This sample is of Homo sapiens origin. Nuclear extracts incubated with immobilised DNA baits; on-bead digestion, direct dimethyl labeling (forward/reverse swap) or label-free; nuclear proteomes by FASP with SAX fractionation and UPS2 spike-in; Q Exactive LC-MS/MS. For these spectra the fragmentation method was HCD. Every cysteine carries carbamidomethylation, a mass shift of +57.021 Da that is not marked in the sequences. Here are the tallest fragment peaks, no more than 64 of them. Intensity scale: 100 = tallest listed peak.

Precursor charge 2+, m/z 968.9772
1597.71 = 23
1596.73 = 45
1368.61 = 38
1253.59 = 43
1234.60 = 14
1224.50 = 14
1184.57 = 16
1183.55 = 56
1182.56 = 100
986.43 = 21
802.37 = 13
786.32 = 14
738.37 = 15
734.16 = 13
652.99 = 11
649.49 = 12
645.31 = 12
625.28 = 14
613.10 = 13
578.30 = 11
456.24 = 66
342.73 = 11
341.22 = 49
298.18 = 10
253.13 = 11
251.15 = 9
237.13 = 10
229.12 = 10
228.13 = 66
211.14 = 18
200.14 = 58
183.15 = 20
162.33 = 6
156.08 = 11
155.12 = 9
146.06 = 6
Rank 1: NLLDIDAPVTVCGDIHGQ
ID confidence: 0.90
Chemical formula: C82H133N23O29S; Precursor error: +2.0 ppm; Bond coverage: 7 of 17; Protein match: Protein phosphatase 3 catalytic subunit alpha (PPP3CA, Q08209); Residues: 77-94; Observed mass: 1935.940 Da; Order not fixed by the main ion series: N1-L2, P8-V11, C12-Q18
Peaks accounted for: 786.32 (y7), 1182.56 (y11), 1253.59 (y12 +A), 1368.61 (y13 +D), 1596.73 (y15 +DI), 228.13 (b2 +NL), 341.22 (b3 +L), 456.24 (b4 +D), 738.37 (b7-NH3), 200.14 (a2), 229.12 (int LD), 251.15 (int IH), 298.18 (int PVT)